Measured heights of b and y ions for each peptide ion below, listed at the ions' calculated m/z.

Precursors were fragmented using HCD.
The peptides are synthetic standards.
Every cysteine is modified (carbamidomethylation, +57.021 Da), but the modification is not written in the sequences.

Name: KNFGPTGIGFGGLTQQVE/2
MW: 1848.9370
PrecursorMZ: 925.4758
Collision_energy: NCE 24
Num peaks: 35
148.0604 6 y1
243.1452 6 b2
247.1288 15 y2
375.1874 23 y3
390.2136 10 b3
447.2350 9 b4
503.2460 10 y4
544.2878 2 b5
567.2905 2 b12++
604.2937 12 y5
623.8326 3 b13++
645.3355 11 b6
674.3564 8 b14++
702.3569 7 b7
717.3777 2 y6
738.3857 18 b15++
774.3992 4 y7
802.4150 100 b16++
815.4410 59 b8
831.4207 13 y8
851.9492 80 b17++
872.4625 12 b9
978.4891 4 y9
1019.5309 21 b10
1035.5105 24 y10
1076.5524 7 b11
1133.5739 5 b12
1148.5946 3 y11
1205.6161 4 y12
1246.6578 21 b13
1347.7056 15 b14
1403.7166 2 y14
1460.7380 2 y15
1475.7642 9 b15
1603.8228 1 b16

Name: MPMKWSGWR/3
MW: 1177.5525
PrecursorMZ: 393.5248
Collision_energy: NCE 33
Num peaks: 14
175.1190 37 y1
229.1005 15 b2
337.6613 1 b5++
360.1410 1 b3
361.1983 6 y2
410.2166 14 y6++
418.2197 25 y3
475.7369 6 y7++
505.2518 56 y4
524.2633 7 y8++
674.3153 6 b5
691.3311 100 y5
819.4260 59 y6
950.4665 28 y7

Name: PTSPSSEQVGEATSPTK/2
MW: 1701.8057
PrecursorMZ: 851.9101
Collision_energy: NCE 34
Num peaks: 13
147.1128 20 y1
199.1077 33 b2
286.1397 23 b3
345.2133 52 y3
432.2453 29 y4
604.3301 36 y6
709.3439 38 y14++
752.8599 39 y15++
790.3941 100 y8
889.4625 29 y9
1233.5957 31 y12
1320.6278 36 y13
1417.6805 76 y14

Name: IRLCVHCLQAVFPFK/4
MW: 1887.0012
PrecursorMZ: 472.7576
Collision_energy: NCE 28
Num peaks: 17
147.1128 25 y1
196.1206 7 y3++
269.6548 3 y4++
294.1812 18 y2
390.2209 4 b6++
391.2340 74 y3
394.2075 4 b9+++
470.2362 40 b7++
526.7783 44 b8++
538.3024 75 y4
590.8076 100 b9++
592.3130 3 y14+++
626.3261 99 b10++
637.3708 10 y5
675.8603 12 b11++
708.4079 10 y6
779.4345 15 b6

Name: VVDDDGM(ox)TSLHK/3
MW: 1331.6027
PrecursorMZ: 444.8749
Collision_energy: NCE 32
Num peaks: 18
147.1128 62 y1
199.1441 53 b2
284.1717 100 y2
366.6891 8 y6++
395.1998 27 y7++
397.2558 29 y3
452.7133 40 y8++
484.2878 56 y4
510.2267 29 y9++
567.7402 49 y10++
585.3355 96 y5
601.2464 5 b6
617.2744 15 y11++
732.3709 19 y6
789.3923 61 y7
904.4193 43 y8
1019.4462 29 y9
1134.4731 28 y10

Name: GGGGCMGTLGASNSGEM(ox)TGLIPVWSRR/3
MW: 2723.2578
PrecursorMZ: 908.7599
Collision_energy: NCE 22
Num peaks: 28
175.1190 2 y1
229.0931 4 b4
302.6693 3 y4++
389.1238 20 b5
400.7299 67 y6++
457.2720 9 y7++
513.8140 3 y8++
520.1642 23 b6
542.3247 4 y9++
577.1857 6 b7
592.8486 2 y10++
666.3663 3 y11++
678.2334 6 b8
759.3983 4 y13++
791.3174 15 b9
802.9143 6 y14++
848.3389 2 b10
859.9358 10 y15++
919.3760 5 b11
938.9703 19 y17++
967.4811 100 y18++
1006.4081 2 b12
1024.0231 39 y19++
1074.5470 24 y20++
1103.0576 76 y21++
1168.5779 35 y22++
1248.5933 5 y23++
1924.8197 3 b21

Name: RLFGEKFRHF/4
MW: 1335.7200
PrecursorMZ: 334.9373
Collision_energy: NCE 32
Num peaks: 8
166.0863 37 y1
270.1924 100 b2
303.1452 18 y2
367.7085 10 y5++
459.2463 25 y3
460.7405 10 y7++
606.3147 43 y4
734.4097 19 y5

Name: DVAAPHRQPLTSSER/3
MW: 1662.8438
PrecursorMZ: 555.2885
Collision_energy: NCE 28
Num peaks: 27
175.1190 3 y1
215.1026 18 b2
286.1397 25 b3
304.1616 1 y2
357.1768 6 b4
374.1985 1 b7++
391.1936 1 y3
395.2087 2 y7++
438.2278 4 b8++
454.2296 1 b5
478.2256 2 y4
486.7541 1 b9++
537.2885 5 y9++
543.2961 3 b10++
579.2733 7 y5
593.8200 1 b11++
605.8180 5 y10++
654.3444 100 y11++
680.8521 1 b13++
689.8629 25 y12++
692.3574 1 y6
725.3815 78 y13++
747.3896 1 b7
774.9157 1 y14++
789.4101 4 y7
875.4482 1 b8
917.4687 1 y8

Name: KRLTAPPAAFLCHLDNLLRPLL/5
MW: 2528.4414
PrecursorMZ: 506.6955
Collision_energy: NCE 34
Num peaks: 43
132.1019 40 y1
245.1860 6 y2
279.1765 1 b8+++
285.2033 2 b2
285.6897 12 b5++
334.2161 100 b6++
342.2387 14 y3
362.7576 1 y6++
382.7425 40 b7++
398.2874 1 b3
418.2610 66 b8++
453.7796 59 b9++
488.6028 3 b13+++
498.3398 68 y4
499.3351 21 b4
527.3138 20 b10++
564.6398 11 b15+++
565.6519 2 y14+++
570.3722 51 b5
583.8558 6 b11++
589.3309 1 y15+++
602.3641 9 y10++
602.6542 11 b16+++
611.4239 88 y5
640.3489 1 b17+++
663.8712 2 b12++
667.4250 11 b6
682.3794 10 y11++
724.5080 3 y6
732.4006 3 b13++
738.9214 9 y12++
788.9427 2 b14++
812.4556 5 y13++
835.5148 7 b8
838.5509 3 y7
846.4561 14 b15++
847.9742 5 y14++
903.4776 14 b16++
906.5519 7 b9
953.5778 5 y8
1053.6204 1 b10
1066.6619 4 y9
1203.7208 2 y10

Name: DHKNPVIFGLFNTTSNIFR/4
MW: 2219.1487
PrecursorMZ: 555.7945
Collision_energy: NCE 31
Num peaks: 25
175.1190 24 y1
253.0931 21 b2
296.6455 5 b5++
322.1874 22 y2
346.1797 33 b6++
402.7218 17 b7++
419.7245 5 y7++
435.2714 14 y3
476.2560 10 b8++
495.2310 16 b4
504.7667 25 b9++
549.3143 32 y4
561.3087 38 b10++
634.8430 18 b11++
635.3329 15 y11++
636.3464 100 y5
691.3522 22 b6
691.8644 16 b12++
702.3812 7 y18+++
737.3940 47 y6
804.4363 15 b7
838.4418 17 y7
951.5047 5 b8
952.4847 10 y8
1008.5261 10 b9

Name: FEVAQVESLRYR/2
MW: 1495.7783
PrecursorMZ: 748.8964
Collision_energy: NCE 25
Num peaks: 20
175.1190 23 y1
277.1183 39 b2
338.1823 12 y2
376.1867 20 b3
447.2238 5 b4
494.2834 2 y3
525.7881 5 y8++
561.3067 17 y9++
575.2824 9 b5
610.8409 100 y10++
674.3508 10 b6
675.3622 9 y11++
694.3995 29 y5
803.3934 12 b7
823.4421 9 y6
922.5105 3 y7
1050.5691 4 y8
1121.6062 8 y9
1159.6106 9 b10
1322.6740 16 b11